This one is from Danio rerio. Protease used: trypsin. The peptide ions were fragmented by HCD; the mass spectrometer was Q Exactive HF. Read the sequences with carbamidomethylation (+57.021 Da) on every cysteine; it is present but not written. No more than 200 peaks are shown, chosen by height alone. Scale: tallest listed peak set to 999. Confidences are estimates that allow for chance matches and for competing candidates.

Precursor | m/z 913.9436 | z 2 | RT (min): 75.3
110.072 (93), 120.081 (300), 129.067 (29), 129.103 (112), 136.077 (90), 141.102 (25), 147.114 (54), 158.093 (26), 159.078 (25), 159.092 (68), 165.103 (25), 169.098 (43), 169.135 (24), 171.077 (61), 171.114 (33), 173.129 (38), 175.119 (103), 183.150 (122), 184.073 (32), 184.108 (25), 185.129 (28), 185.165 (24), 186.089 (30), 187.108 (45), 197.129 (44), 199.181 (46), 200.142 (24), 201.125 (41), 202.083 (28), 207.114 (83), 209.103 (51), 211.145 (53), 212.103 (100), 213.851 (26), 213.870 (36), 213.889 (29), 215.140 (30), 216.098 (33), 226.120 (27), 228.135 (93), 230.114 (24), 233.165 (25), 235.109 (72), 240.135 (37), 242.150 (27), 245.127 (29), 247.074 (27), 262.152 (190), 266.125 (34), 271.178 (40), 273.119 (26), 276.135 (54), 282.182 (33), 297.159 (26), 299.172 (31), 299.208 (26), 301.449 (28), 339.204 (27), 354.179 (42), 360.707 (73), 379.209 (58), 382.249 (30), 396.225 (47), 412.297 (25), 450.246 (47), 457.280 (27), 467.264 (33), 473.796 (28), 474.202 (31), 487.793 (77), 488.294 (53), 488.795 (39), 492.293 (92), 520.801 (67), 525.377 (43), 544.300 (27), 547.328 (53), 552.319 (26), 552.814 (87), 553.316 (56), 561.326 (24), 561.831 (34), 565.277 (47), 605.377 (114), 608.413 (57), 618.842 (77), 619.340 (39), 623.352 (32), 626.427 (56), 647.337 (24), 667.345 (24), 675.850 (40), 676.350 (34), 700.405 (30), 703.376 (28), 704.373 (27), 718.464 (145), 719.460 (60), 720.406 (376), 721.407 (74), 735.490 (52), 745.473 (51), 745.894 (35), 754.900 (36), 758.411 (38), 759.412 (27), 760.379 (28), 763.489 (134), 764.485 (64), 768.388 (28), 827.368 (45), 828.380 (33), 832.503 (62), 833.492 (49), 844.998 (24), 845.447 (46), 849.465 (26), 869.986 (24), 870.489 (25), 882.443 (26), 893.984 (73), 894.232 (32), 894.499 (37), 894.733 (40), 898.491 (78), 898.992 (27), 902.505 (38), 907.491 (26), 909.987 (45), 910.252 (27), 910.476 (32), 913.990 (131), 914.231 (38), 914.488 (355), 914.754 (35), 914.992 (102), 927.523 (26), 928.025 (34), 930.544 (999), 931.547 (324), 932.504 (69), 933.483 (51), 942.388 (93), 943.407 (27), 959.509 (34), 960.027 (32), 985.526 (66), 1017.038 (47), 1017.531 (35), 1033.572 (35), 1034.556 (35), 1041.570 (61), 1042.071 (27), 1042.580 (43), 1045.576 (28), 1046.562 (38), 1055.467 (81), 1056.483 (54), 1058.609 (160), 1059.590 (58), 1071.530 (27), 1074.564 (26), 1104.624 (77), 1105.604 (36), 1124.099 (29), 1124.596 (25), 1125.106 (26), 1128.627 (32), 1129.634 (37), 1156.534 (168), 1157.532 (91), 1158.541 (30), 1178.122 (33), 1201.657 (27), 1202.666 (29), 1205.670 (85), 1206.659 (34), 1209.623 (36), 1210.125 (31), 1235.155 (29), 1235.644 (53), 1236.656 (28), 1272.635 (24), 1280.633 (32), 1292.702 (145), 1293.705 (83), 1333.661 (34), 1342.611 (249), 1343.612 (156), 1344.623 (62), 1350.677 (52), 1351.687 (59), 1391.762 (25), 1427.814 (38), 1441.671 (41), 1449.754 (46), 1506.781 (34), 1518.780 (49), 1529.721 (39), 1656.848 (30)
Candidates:
  LGGASVWTLDFDDFAGR (98%)
Mods: none; Theoretical neutral mass: 1825.8635 Da; Bonds covered: 12 of 16; Taxon: Danio rerio; Neutral mass: 1825.873 Da
What each peak is: imm. F (120.081); y11 (1342.611); y10 (1156.534); y11 isotope (1343.612); y1 (175.119); b3 (228.135); y8 (942.388); y10 isotope (1157.532); y9 (1055.467); imm. W (159.092); y11 2nd isotope (1344.623); y5 (565.277); y4 (450.246); y7 (827.368); y12 (1441.671); a4 (271.178); b6-H2O (467.264); b2 (171.114); b4 (299.172); y10 2nd isotope (1158.541); y1-NH3 (158.093); a3 (200.142)